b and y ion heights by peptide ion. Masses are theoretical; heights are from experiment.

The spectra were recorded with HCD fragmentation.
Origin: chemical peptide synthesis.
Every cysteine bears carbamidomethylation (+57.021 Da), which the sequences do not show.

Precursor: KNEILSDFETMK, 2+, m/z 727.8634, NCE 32
1. m/z 147.113, Int. 47 = y1
2. m/z 243.145, Int. 20 = b2
3. m/z 278.153, Int. 33 = y2
4. m/z 372.188, Int. 23 = b3
5. m/z 379.201, Int. 46 = y3
6. m/z 485.272, Int. 22 = b4
7. m/z 508.244, Int. 15 = y4
8. m/z 589.290, Int. 3 = b10^2+
9. m/z 598.356, Int. 17 = b5
10. m/z 655.312, Int. 47 = y5
11. m/z 685.388, Int. 4 = b6
12. m/z 770.339, Int. 19 = y6
13. m/z 800.415, Int. 17 = b7
14. m/z 857.371, Int. 78 = y7
15. m/z 947.483, Int. 7 = b8
16. m/z 970.455, Int. 100 = y8
17. m/z 1076.526, Int. 14 = b9
18. m/z 1083.539, Int. 44 = y9
19. m/z 1177.573, Int. 16 = b10
20. m/z 1212.582, Int. 47 = y10
21. m/z 1308.614, Int. 7 = b11
22. m/z 1326.625, Int. 72 = y11

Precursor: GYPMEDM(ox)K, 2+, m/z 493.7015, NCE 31
1. m/z 147.113, Int. 3 = y1
2. m/z 221.092, Int. 6 = b2
3. m/z 294.148, Int. 21 = y2
4. m/z 318.145, Int. 1 = b3
5. m/z 335.133, Int. 1 = y5^2+
6. m/z 383.659, Int. 100 = y6^2+
7. m/z 409.175, Int. 4 = y3
8. m/z 538.218, Int. 12 = y4
9. m/z 669.258, Int. 19 = y5
10. m/z 766.311, Int. 43 = y6

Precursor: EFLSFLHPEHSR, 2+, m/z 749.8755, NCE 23
1. m/z 175.119, Int. 5 = y1
2. m/z 262.151, Int. 6 = y2
3. m/z 277.118, Int. 17 = b2
4. m/z 381.686, Int. 5 = y6^2+
5. m/z 390.202, Int. 6 = b3
6. m/z 399.210, Int. 10 = y3
7. m/z 438.228, Int. 2 = y7^2+
8. m/z 477.234, Int. 7 = b4
9. m/z 511.762, Int. 8 = y8^2+
10. m/z 528.253, Int. 2 = y4
11. m/z 555.278, Int. 22 = y9^2+
12. m/z 611.820, Int. 24 = y10^2+
13. m/z 624.303, Int. 7 = b5
14. m/z 625.305, Int. 100 = y5
15. m/z 685.354, Int. 12 = y11^2+
16. m/z 737.387, Int. 10 = b6
17. m/z 762.364, Int. 58 = y6
18. m/z 874.446, Int. 35 = b7
19. m/z 875.448, Int. 30 = y7
20. m/z 1022.517, Int. 10 = y8
21. m/z 1100.541, Int. 4 = b9
22. m/z 1109.549, Int. 18 = y9
23. m/z 1222.633, Int. 4 = y10
24. m/z 1237.600, Int. 2 = b10

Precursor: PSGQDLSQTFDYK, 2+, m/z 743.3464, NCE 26
1. m/z 147.113, Int. 26 = y1
2. m/z 185.092, Int. 39 = b2
3. m/z 242.114, Int. 12 = b3
4. m/z 310.176, Int. 100 = y2
5. m/z 370.172, Int. 33 = b4
6. m/z 425.203, Int. 29 = y3
7. m/z 485.199, Int. 49 = b5
8. m/z 572.271, Int. 21 = y4
9. m/z 598.283, Int. 22 = b6
10. m/z 651.304, Int. 5 = y11^2+
11. m/z 673.319, Int. 26 = y5
12. m/z 685.315, Int. 10 = b7
13. m/z 694.820, Int. 11 = y12^2+
14. m/z 801.378, Int. 16 = y6
15. m/z 813.374, Int. 9 = b8
16. m/z 888.410, Int. 73 = y7
17. m/z 914.421, Int. 8 = b9
18. m/z 1001.494, Int. 40 = y8
19. m/z 1061.490, Int. 5 = b10
20. m/z 1116.521, Int. 40 = y9
21. m/z 1176.517, Int. 44 = b11
22. m/z 1244.579, Int. 6 = y10
23. m/z 1301.601, Int. 41 = y11
24. m/z 1339.580, Int. 5 = b12
25. m/z 1388.633, Int. 42 = y12

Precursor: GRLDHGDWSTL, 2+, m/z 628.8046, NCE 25
1. m/z 132.102, Int. 8 = y1
2. m/z 214.130, Int. 2 = b2
3. m/z 233.150, Int. 44 = y2
4. m/z 320.182, Int. 10 = y3
5. m/z 327.214, Int. 3 = b3
6. m/z 376.178, Int. 30 = b7^2+
7. m/z 442.241, Int. 20 = b4
8. m/z 469.217, Int. 83 = b8^2+
9. m/z 506.261, Int. 7 = y4
10. m/z 512.733, Int. 100 = b9^2+
11. m/z 563.257, Int. 88 = b10^2+
12. m/z 579.300, Int. 34 = b5
13. m/z 636.321, Int. 11 = b6
14. m/z 678.309, Int. 2 = y6
15. m/z 751.348, Int. 64 = b7
16. m/z 815.368, Int. 9 = y7
17. m/z 937.427, Int. 41 = b8
18. m/z 1024.459, Int. 32 = b9
19. m/z 1043.479, Int. 2 = y9
20. m/z 1125.507, Int. 5 = b10

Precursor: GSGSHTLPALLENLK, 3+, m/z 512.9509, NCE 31
1. m/z 145.061, Int. 4 = b2
2. m/z 147.113, Int. 11 = y1
3. m/z 260.197, Int. 7 = y2
4. m/z 264.114, Int. 1 = b6^2+
5. m/z 308.687, Int. 11 = y5^2+
6. m/z 320.656, Int. 2 = b7^2+
7. m/z 365.229, Int. 6 = y6^2+
8. m/z 369.182, Int. 18 = b8^2+
9. m/z 374.240, Int. 19 = y3
10. m/z 404.701, Int. 11 = b9^2+
11. m/z 426.173, Int. 3 = b5
12. m/z 449.274, Int. 40 = y8^2+
13. m/z 461.243, Int. 4 = b10^2+
14. m/z 503.282, Int. 57 = y4
15. m/z 517.785, Int. 1 = b11^2+
16. m/z 527.221, Int. 11 = b6
17. m/z 582.306, Int. 1 = b12^2+
18. m/z 616.366, Int. 100 = y5
19. m/z 624.869, Int. 1 = y11^2+
20. m/z 640.305, Int. 49 = b7
21. m/z 696.896, Int. 5 = y13^2+
22. m/z 729.451, Int. 47 = y6
23. m/z 737.358, Int. 1 = b8
24. m/z 740.412, Int. 1 = y14^2+
25. m/z 800.488, Int. 23 = y7
26. m/z 808.395, Int. 54 = b9
27. m/z 897.540, Int. 15 = y8
28. m/z 921.479, Int. 16 = b10
29. m/z 1010.624, Int. 1 = y9
30. m/z 1034.563, Int. 1 = b11
31. m/z 1111.672, Int. 1 = y10

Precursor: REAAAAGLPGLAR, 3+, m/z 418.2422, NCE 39
1. m/z 175.119, Int. 27 = y1
2. m/z 246.156, Int. 6 = y2
3. m/z 250.135, Int. 1 = b5^2+
4. m/z 257.161, Int. 34 = y5^2+
5. m/z 285.653, Int. 1 = b6^2+
6. m/z 286.151, Int. 3 = b2
7. m/z 342.214, Int. 3 = y7^2+
8. m/z 357.188, Int. 2 = b3
9. m/z 359.240, Int. 9 = y3
10. m/z 416.262, Int. 67 = y4
11. m/z 428.225, Int. 11 = b4
12. m/z 499.262, Int. 36 = b5
13. m/z 513.314, Int. 100 = y5
14. m/z 570.299, Int. 10 = b6
15. m/z 626.398, Int. 1 = y6
16. m/z 627.321, Int. 75 = b7
17. m/z 683.420, Int. 3 = y7
18. m/z 740.405, Int. 3 = b8
19. m/z 754.457, Int. 1 = y8

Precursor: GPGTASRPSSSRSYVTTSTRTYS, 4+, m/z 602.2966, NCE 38
1. m/z 106.050, Int. 4 = y1
2. m/z 155.081, Int. 17 = b2
3. m/z 212.103, Int. 7 = b3
4. m/z 269.113, Int. 1 = y2
5. m/z 313.151, Int. 2 = b4
6. m/z 526.262, Int. 1 = y4
7. m/z 627.310, Int. 2 = y5
8. m/z 627.321, Int. 2 = b7
9. m/z 645.989, Int. 1 = y17^3+
10. m/z 675.000, Int. 6 = y18^3+
11. m/z 696.337, Int. 2 = b14^2+
12. m/z 698.679, Int. 20 = y19^3+
13. m/z 714.342, Int. 9 = y6
14. m/z 732.361, Int. 19 = y20^3+
15. m/z 751.368, Int. 100 = y21^3+
16. m/z 815.389, Int. 6 = y7
17. m/z 890.429, Int. 16 = y16^2+
18. m/z 890.435, Int. 16 = b18^2+
19. m/z 916.437, Int. 9 = y8
20. m/z 1015.505, Int. 2 = y9
21. m/z 1265.601, Int. 2 = y11

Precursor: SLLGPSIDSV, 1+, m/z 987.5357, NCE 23
1. m/z 371.229, Int. 3 = b4
2. m/z 468.282, Int. 5 = b5
3. m/z 555.314, Int. 9 = b6
4. m/z 617.314, Int. 47 = y6
5. m/z 668.398, Int. 28 = b7
6. m/z 674.336, Int. 100 = y7
7. m/z 783.425, Int. 25 = b8
8. m/z 787.420, Int. 60 = y8
9. m/z 870.457, Int. 16 = b9

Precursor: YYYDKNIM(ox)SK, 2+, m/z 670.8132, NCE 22
1. m/z 147.113, Int. 8 = y1
2. m/z 234.145, Int. 22 = y2
3. m/z 327.134, Int. 69 = b2
4. m/z 368.705, Int. 1 = y6^2+
5. m/z 381.180, Int. 14 = y3
6. m/z 490.197, Int. 12 = b3
7. m/z 494.264, Int. 5 = y4
8. m/z 507.750, Int. 100 = y8^2+
9. m/z 589.282, Int. 48 = y9^2+
10. m/z 597.760, Int. 1 = b9^2+
11. m/z 605.224, Int. 21 = b4
12. m/z 608.307, Int. 23 = y5
13. m/z 733.319, Int. 6 = b5
14. m/z 736.402, Int. 28 = y6
15. m/z 847.362, Int. 4 = b6
16. m/z 851.429, Int. 26 = y7
17. m/z 960.446, Int. 6 = b7
18. m/z 1014.492, Int. 59 = y8
19. m/z 1107.482, Int. 10 = b8
20. m/z 1177.556, Int. 3 = y9
21. m/z 1194.514, Int. 5 = b9

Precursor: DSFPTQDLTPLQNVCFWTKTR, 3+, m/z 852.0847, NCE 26
1. m/z 175.119, Int. 4 = y1
2. m/z 203.066, Int. 5 = b2
3. m/z 276.167, Int. 2 = y2
4. m/z 350.135, Int. 6 = b3
5. m/z 447.187, Int. 1 = b4
6. m/z 499.747, Int. 2 = y7^2+
7. m/z 505.309, Int. 2 = y4
8. m/z 549.282, Int. 1 = y8^2+
9. m/z 606.303, Int. 2 = y9^2+
10. m/z 670.332, Int. 4 = y10^2+
11. m/z 691.389, Int. 4 = y5
12. m/z 775.401, Int. 38 = y12^2+
13. m/z 825.925, Int. 31 = y13^2+
14. m/z 838.457, Int. 2 = y6
15. m/z 882.467, Int. 20 = y14^2+
16. m/z 939.980, Int. 38 = y15^2+
17. m/z 998.488, Int. 10 = y7
18. m/z 1004.009, Int. 28 = y16^2+
19. m/z 1054.533, Int. 23 = y17^2+
20. m/z 1097.556, Int. 2 = y8
21. m/z 1103.060, Int. 100 = y18^2+
22. m/z 1176.594, Int. 4 = y19^2+
23. m/z 1211.599, Int. 5 = y9
24. m/z 1339.658, Int. 2 = y10
25. m/z 1549.794, Int. 4 = y12

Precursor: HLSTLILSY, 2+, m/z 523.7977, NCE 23
1. m/z 182.081, Int. 45 = y1
2. m/z 251.150, Int. 2 = b2
3. m/z 269.113, Int. 100 = y2
4. m/z 333.203, Int. 9 = b6^2+
5. m/z 382.197, Int. 20 = y3
6. m/z 389.745, Int. 35 = b7^2+
7. m/z 433.261, Int. 30 = b8^2+
8. m/z 439.230, Int. 1 = b4
9. m/z 495.281, Int. 2 = y4
10. m/z 552.314, Int. 17 = b5
11. m/z 665.398, Int. 89 = b6
12. m/z 778.482, Int. 96 = b7
13. m/z 865.514, Int. 34 = b8